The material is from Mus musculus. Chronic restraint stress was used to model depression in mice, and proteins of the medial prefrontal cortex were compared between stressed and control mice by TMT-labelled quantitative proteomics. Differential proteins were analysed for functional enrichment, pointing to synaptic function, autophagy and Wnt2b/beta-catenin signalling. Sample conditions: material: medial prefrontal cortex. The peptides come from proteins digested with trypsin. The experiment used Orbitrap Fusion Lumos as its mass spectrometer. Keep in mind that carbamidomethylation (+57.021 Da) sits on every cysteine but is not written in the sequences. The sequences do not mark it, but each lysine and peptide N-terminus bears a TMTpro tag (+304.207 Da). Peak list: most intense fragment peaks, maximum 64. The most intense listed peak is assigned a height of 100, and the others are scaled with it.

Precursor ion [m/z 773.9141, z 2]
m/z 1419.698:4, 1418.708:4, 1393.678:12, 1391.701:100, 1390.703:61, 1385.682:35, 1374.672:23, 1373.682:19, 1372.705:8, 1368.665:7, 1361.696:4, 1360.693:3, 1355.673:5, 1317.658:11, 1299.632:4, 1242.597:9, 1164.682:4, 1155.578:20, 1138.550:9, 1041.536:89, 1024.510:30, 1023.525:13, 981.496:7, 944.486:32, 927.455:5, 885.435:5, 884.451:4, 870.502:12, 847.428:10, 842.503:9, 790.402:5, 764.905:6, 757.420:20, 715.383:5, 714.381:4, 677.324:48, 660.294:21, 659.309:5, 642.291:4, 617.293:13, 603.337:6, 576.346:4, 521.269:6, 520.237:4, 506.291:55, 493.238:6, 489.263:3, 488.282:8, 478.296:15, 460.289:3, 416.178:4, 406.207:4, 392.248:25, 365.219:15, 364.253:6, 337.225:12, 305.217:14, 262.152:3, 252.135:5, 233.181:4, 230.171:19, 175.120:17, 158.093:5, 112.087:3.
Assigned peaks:
- y1+, 175.12
- y2+, 262.15
- y4+, 406.21
- y5+, 493.24
- y7+, 677.32
- y8+, 790.40
- y9+, 847.43
- y10+, 944.49
- y11+, 1041.54
- y11++, 521.27
- y12+, 1155.58
- b1+, 392.25
- b2+, 506.29
- b3+, 603.34
- b5+, 757.42
- b6+, 870.50
- b12+, 1372.71
- y1-NH3+, 158.09
- y7-H2O+, 659.31
- y7-NH3+, 660.29
- y10-NH3+, 927.46
- y11-H2O+, 1023.53
- y11-NH3+, 1024.51
- y12-NH3+, 1138.55
- b2-H2O+, 488.28
- b2-NH3+, 489.26
- b12-NH3+, 1355.67
- a1+, 364.25
- a2+, 478.30
- a6+, 842.50
- parent-H2O++, 764.91
- int. PPG, 252.14
- int. PPGI, 365.22
- int. PSSGS, 416.18
- R-NH3 immonium, 112.09
- tag ion, 305.22
Proposed peptide: SNPPGIPSSGSSR (0.99)
Mods: only the fixed ones; Elemental formula: C58[13C]7H108N18[15N]2O23; Bond coverage: 10 of 12; From protein: Zinc finger C2HC domain-containing protein 1A (Zc2hc1a, Q8BJH1); Species: Mus musculus; Residues the ladder does not order: P7-S8, G10-S11